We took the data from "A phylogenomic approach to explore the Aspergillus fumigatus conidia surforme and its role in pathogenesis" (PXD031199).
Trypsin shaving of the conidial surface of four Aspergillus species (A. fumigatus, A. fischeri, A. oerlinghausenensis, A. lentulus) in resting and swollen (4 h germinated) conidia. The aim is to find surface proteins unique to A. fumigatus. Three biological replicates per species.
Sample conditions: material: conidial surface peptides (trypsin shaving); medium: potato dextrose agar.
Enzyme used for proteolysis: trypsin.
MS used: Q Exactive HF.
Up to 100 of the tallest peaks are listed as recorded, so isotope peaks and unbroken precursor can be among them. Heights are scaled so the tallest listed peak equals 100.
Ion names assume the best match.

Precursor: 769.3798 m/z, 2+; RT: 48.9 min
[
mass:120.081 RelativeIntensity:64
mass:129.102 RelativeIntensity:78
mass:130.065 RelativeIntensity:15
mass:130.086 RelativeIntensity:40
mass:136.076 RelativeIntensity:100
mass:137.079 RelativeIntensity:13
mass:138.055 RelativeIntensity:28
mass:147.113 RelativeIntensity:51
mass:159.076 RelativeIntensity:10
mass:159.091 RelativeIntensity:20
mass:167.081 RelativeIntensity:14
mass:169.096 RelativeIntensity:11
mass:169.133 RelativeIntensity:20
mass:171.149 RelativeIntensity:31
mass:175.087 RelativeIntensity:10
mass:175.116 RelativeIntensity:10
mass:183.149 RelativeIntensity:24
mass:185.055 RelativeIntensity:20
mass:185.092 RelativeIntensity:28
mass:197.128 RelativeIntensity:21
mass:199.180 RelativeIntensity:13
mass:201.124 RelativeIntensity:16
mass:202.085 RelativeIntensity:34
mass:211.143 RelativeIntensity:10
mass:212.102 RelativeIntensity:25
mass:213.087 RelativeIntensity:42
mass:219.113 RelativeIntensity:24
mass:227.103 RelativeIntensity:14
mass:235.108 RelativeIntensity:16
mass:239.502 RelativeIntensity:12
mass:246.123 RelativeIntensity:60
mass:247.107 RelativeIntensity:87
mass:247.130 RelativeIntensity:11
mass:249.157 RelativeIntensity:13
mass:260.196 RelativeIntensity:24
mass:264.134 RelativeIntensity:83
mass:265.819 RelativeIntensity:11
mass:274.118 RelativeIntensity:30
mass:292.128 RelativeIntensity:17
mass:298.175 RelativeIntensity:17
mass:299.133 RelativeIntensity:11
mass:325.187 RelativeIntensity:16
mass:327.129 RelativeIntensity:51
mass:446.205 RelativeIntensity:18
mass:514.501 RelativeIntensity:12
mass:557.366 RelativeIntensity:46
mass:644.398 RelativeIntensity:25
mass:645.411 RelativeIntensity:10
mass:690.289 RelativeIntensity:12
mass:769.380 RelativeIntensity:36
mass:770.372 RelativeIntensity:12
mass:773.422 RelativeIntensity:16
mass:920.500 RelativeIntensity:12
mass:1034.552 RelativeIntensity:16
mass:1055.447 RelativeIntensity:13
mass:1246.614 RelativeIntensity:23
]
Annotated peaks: y1 at 147.11, y2 at 260.20, y5 at 557.37, y6 at 644.40, y8 at 920.50, y9 at 1034.55, y11 at 1246.61, b2 at 292.13, y1-H2O at 129.10, y1-NH3 at 130.09, b2-H2O at 274.12, a2 at 264.13, p++ at 769.38, int(PSL) at 298.18, int(PDN) at 327.13, F immonium at 120.08, Y immonium at 136.08, Y immonium isotope at 137.08
ID: QYPDNFESPSLIK (prob. 99%)
Formula: C70H104N16O23
Calculated mass: 1536.7460 Da
Intensity explained: 49%
Bonds covered: 7 of 12
Termini: one end was not made by the enzyme
Order not shown by the fragments: Q1-Y2, P3-D4, F6-E7, P9-L11